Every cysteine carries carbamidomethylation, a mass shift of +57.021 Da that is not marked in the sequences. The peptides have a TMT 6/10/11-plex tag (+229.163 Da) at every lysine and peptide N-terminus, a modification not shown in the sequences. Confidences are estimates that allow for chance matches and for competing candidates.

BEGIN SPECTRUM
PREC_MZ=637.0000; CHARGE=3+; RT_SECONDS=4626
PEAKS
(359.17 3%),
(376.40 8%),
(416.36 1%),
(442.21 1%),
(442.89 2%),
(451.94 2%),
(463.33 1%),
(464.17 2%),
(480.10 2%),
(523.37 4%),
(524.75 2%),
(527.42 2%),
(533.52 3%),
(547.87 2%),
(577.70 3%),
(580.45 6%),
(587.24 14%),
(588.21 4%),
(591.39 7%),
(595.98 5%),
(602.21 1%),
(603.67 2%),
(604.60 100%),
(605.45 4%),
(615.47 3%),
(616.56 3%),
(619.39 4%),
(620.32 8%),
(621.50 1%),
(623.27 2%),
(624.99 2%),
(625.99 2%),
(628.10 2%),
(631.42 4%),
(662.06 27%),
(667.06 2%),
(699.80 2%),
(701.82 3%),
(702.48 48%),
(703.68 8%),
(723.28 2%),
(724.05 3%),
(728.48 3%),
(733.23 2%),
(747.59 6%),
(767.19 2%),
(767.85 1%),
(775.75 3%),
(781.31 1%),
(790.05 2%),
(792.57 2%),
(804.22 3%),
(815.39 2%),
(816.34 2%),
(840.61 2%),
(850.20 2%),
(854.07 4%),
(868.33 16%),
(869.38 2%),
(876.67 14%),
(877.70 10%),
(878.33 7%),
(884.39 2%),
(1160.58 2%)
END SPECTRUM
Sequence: ELDDISQEIAQLQR, carrying a sodium ion in place of a proton (+21.982 Da) at an undetermined site
Est. probability: 0.90
Other candidates: n/a
Measured neutral mass: 1907.978 Da
Ions assigned:
615.47 → y5
728.48 → y6
604.60 → y10^2
662.06 → y11^2
359.17 → b1
587.24 → b3
702.48 → b4
815.39 → b5
591.39 → b8^2
747.59 → b11^2
804.22 → b12^2
868.33 → b13^2
588.21 → b3 iso1

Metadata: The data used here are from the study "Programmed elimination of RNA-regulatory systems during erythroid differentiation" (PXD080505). Species listed for the study: Homo sapiens and Mus musculus. Peptides were produced with trypsin as the protease. Fragmented using CID. Fragment masses are of low resolution, good to about 0.5 m/z.